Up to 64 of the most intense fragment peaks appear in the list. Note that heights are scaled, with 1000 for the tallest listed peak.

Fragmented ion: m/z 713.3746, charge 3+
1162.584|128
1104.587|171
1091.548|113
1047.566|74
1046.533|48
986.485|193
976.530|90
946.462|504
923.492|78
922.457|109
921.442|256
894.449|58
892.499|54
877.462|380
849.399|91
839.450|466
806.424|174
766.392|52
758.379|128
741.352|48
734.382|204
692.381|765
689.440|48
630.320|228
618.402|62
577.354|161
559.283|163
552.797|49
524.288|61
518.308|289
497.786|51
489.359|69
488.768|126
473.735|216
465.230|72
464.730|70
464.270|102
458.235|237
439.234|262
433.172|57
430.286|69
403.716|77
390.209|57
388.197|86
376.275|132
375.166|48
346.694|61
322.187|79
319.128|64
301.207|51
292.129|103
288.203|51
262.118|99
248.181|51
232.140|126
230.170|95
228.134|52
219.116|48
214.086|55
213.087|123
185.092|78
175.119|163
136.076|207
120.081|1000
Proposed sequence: (tmt)-SLFDNAVAGIYQATPEGR [99%]
PTMs: a TMT 6/10/11-plex tag on the N-terminus; Elemental formula: C92[13C]4H149N24[15N]O30; Monoisotopic mass: 2137.1007 Da; Precursor mass error: +0.6 ppm; Share of listed intensity explained: 52%; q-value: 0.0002; Residues whose order the peaks leave open: S1-L2, P15-E16
Peak assignments: immonium F 120.08 | immonium Y 136.08 | y1 175.12 | int. VAG 228.13 | cleaved tag 230.17 | y2 232.14 | int. YQ 292.13 | b2 430.29 | y4 458.24 | y5 559.28 | b3 577.35 | y6 630.32 | b4 692.38 | y7-NH3 741.35 | y7 758.38 | b5 806.42 | b6 877.46 | y8 921.44 | b7 976.53 | b8 1047.57 | y10 1091.55 | b9 1104.59 | y11 1162.58

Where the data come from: This sample is of Oceanidesulfovibrio marinus origin. Sample details: run type: fraction series; strain: CS1; material: cells. Digestion of the proteins employed trypsin. Spectra were recorded on Q Exactive Plus using HCD fragmentation.